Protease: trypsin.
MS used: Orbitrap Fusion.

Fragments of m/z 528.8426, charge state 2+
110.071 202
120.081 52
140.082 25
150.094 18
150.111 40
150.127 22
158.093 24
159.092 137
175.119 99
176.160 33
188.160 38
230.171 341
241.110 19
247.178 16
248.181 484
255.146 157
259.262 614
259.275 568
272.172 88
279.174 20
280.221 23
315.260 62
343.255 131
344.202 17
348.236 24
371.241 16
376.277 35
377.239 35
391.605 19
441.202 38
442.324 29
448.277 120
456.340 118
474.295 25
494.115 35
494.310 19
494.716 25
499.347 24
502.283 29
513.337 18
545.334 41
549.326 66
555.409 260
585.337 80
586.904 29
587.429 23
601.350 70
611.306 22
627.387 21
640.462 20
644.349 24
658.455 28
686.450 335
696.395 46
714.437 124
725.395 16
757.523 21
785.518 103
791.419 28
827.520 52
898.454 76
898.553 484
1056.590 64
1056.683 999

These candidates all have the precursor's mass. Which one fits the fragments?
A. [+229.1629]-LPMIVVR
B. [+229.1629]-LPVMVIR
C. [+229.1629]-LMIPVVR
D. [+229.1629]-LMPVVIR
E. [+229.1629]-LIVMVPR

E ([+229.1629]-LIVMVPR).

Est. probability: 0.99
Assignments: 175.119 is y1, 272.172 is y2, 371.241 is y3, 502.283 is y4, 601.350 is y5, 714.437 is y6, 343.255 is b1, 456.340 is b2, 555.409 is b3, 686.450 is b4, 785.518 is b5, 158.093 is y1-NH3, 255.146 is y2-NH3, 315.260 is a1, 658.455 is a4, 757.523 is a5, 1056.683 is prec, 344.202 is internal-IVM, 230.171 is tag ion